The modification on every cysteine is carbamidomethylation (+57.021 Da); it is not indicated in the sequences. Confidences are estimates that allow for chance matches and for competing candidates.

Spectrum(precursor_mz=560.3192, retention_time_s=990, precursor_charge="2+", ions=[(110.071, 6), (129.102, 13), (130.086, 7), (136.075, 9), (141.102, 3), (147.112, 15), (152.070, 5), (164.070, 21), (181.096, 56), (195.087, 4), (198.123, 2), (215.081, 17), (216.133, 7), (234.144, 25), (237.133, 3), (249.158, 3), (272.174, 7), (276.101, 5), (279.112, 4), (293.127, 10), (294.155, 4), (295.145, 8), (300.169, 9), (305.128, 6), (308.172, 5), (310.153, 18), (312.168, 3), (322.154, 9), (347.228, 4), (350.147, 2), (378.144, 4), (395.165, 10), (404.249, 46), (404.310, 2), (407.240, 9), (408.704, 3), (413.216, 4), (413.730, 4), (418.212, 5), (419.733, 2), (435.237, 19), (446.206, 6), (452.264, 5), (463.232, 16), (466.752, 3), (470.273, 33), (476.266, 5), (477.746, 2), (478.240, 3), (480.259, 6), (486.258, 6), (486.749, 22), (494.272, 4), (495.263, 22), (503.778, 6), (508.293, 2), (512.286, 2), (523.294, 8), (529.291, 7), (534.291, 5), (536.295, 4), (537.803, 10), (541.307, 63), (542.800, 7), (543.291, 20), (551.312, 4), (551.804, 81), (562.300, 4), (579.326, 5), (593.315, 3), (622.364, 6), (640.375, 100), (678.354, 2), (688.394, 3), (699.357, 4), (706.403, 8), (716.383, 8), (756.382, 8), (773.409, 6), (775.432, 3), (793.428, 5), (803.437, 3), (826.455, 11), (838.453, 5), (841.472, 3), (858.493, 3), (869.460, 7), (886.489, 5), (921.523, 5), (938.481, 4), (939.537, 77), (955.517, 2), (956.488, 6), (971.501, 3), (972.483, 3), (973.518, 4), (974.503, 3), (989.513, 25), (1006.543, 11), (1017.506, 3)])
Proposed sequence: LRLWM[Oxidation]GLSK 0.30; else LRLW[Oxidation]MGLSK 0.15; else something else 0.55
Neutral mass: 1118.624 Da
Assignments (first sequence): {"y1-18": 129.102, "y1-17": 130.086, "y1": 147.112, "y2-18": 216.133, "y2": 234.144, "y3": 347.228, "y4": 404.249, "b7-17(2+)": 435.237, "y8-17(2+)": 495.263, "y8(2+)": 503.778, "precursor-18(2+)": 551.312, "precursor-17(2+)": 551.804, "a5": 688.394, "b5-17": 699.357, "b5": 716.383, "b6-17": 756.382, "b6": 773.409, "a7": 858.493, "b7-17": 869.460, "b7": 886.489, "b8-18": 955.517, "b8-17": 956.488, "b8": 973.518, "y8-17": 989.513, "y8": 1006.543}

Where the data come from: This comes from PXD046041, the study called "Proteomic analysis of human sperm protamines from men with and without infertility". Sampled organism(s): Homo sapiens. The study assesses protamine isoforms and post-translational modifications in human sperm to find how they differ in infertile men with reduced sperm motility or low sperm count. Sperm from fertile normozoospermic men, infertile asthenozoospermic men and infertile oligoasthenoteratozoospermic men were analysed by top-down and bottom-up LC-MS. These bottom-up runs digest gel-isolated protamine bands with trypsin, chymotrypsin or elastase. The sample: material: sperm; extract: acid-extracted protamines, gel bands of protamine 1 and 2. Protease: trypsin. What were the spectra measured on? Orbitrap Fusion Lumos.